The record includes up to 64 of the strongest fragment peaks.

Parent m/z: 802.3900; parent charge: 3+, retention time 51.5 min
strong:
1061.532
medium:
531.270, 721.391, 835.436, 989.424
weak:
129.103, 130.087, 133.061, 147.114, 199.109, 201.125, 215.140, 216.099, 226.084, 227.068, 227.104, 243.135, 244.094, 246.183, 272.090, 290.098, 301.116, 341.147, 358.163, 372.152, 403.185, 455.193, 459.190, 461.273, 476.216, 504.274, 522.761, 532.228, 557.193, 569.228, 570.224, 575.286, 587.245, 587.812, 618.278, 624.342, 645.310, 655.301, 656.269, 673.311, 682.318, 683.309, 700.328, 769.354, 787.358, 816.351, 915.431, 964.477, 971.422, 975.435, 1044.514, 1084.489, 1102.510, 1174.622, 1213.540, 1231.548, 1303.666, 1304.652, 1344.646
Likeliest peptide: DQGASGALSSDLELPENPYSQVK
Probability: 0.99
Lower-ranked matches: none
Formula: C102H161N27O40
Calculated mass: 2404.1394 Da
Precursor mass error: +3.6 ppm
Explained intensity: 89%
Cleavages seen: 18 of 22
From protein: Cingulin (CGN, Q9P2M7)
Organism: Homo sapiens
Stretches of unproven order: D1-Q2, G6-A7, S10-D11, S20-Q21
Peak annotations: y1-H2O at 129.103; y1-NH3 at 130.087; y1 at 147.114; PE-CO internal at 199.109; LS internal at 201.125; LE-CO internal at 215.140; a2 at 216.099; b2-H2O at 226.084; b2-NH3 at 227.068; PE internal at 227.104; LE internal at 243.135; b2 at 244.094; y2 at 246.183; SSD-H2O internal at 272.090; SSD internal at 290.098; b3 at 301.116; PEN internal at 341.147; DLE internal at 358.163; b4 at 372.152; LSSD internal at 403.185; b5 at 459.190; y4 at 461.273; PYSQ internal at 476.216; y9-NH3++ at 522.761; y9++ at 531.270; b7-H2O at 569.228; b7-NH3 at 570.224; PYSQV internal at 575.286; b7 at 587.245; y10++ at 587.812; y5 at 624.342; b8-H2O at 682.318; b8-NH3 at 683.309; b8 at 700.328; y6 at 721.391; b9-H2O at 769.354; b9 at 787.358; y7 at 835.436; y8 at 964.477; b11-H2O at 971.422; b11 at 989.424; y9-NH3 at 1044.514; y9 at 1061.532; b12-H2O at 1084.489; b12 at 1102.510; y10 at 1174.622; b13-H2O at 1213.540; b13 at 1231.548; y11 at 1303.666; b14 at 1344.646

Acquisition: Sample from Homo sapiens. MS2 fragmentation method: HCD.